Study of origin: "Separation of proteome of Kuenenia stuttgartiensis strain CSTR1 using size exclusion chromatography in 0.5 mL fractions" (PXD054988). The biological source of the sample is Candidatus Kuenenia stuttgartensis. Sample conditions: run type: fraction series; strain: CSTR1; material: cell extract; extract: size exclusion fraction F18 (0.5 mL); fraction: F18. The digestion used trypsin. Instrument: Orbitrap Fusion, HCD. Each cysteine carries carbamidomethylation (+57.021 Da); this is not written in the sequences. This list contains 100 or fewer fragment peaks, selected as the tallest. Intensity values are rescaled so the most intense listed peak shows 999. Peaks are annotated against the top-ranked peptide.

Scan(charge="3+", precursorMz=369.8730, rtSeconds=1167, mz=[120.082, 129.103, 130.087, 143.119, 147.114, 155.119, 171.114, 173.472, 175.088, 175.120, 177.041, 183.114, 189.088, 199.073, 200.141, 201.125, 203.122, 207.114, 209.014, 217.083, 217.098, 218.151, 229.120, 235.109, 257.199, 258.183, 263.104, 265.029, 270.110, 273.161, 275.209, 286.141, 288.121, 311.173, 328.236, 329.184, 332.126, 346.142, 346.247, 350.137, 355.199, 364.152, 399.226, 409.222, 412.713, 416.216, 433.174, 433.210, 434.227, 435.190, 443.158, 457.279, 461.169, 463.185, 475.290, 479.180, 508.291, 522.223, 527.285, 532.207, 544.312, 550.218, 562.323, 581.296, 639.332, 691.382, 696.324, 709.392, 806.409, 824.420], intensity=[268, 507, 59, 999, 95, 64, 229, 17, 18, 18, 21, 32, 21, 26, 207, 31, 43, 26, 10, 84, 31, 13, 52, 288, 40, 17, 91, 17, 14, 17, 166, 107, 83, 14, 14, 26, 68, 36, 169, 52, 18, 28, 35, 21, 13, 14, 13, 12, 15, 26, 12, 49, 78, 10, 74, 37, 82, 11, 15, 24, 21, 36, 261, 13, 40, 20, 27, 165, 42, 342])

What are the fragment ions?
120.082: imm(F), 129.103: y1-18, 130.087: y1-17, 143.119: a2, 147.114: y1, 171.114: b2, 189.088: internal SE-28, 199.073: internal SE-18, 200.141: internal AK, 201.125: internal ID-28, 207.114: internal FS-28, 217.083: internal SE, 217.098: internal FS-18, 229.120: internal ID, 235.109: internal FS, 257.199: y2-18, 258.183: y2-17, 263.104: internal DF, 270.110: internal SEA-18, 275.209: y2, 286.141: internal GID, 288.121: internal SEA, 311.173: internal EAK-18, 328.236: y3-18, 329.184: internal EAK, 332.126: internal DFS-18, 346.142: internal FSE-18, 346.247: y3, 350.137: internal DFS, 355.199: y6^2+, 364.152: internal FSE, 399.226: b4, 412.713: y7^2+, 416.216: internal SEAK, 433.210: internal GIDF, 435.190: internal FSEA, 457.279: y4-18, 475.290: y4, 479.180: internal DFSE, 544.312: y5-18, 562.323: y5, 691.382: y6-18, 709.392: y6, 806.409: y7-18, 824.420: y7

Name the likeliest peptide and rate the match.
LGIDFSEAKK (99%)

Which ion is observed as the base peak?
That peak, m/z 143.119, is a2: the first 2 residues (LG), charge 1+, minus CO.

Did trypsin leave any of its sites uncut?
1; cleavage was missed after K9.